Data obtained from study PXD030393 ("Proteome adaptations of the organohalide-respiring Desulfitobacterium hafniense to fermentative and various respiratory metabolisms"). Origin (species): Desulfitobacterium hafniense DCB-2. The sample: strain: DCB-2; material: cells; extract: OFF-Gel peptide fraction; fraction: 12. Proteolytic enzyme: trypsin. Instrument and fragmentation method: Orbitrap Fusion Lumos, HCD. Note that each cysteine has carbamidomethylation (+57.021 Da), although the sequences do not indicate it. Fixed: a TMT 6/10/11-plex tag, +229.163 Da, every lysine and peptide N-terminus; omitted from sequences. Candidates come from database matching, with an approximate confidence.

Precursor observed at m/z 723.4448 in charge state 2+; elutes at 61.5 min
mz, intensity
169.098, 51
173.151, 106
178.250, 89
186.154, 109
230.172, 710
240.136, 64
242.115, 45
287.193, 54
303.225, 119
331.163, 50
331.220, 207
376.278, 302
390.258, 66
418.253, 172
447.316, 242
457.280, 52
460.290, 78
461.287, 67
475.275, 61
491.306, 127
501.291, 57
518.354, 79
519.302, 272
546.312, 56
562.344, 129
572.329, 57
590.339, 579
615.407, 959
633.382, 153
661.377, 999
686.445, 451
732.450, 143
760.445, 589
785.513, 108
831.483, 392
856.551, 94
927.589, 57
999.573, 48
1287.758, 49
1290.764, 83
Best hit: TSTAAVAPAAK
Confidence: firm, 99%
Formula: C58[13C]8H114N14[15N]2O19; Precursor mass error: +6.6 ppm; Intensity explained: 90%; Protein: Peptidoglycan-binding LysM (Dhaf_2242, B8FSR2); Protein positions: 129-139; Precursor neutral mass: 1444.875 Da; Order not shown by the fragments: none
Ions assigned: 376.278 y1 | 447.316 y2 | 518.354 y3 | 615.407 y4 | 686.445 y5 | 785.513 y6 | 856.551 y7 | 927.589 y8 | 331.220 b1 | 418.253 b2 | 519.302 b3 | 590.339 b4 | 661.377 b5 | 760.445 b6 | 831.483 b7 | 999.573 b9 | 501.291 b3-18 | 572.329 b4-18 | 303.225 a1 | 390.258 a2 | 491.306 a3 | 562.344 a4 | 633.382 a5 | 732.450 a6 | 169.098 int(AP) | 240.136 int(APA) | 331.163 int(STAA) | 230.172 whole tag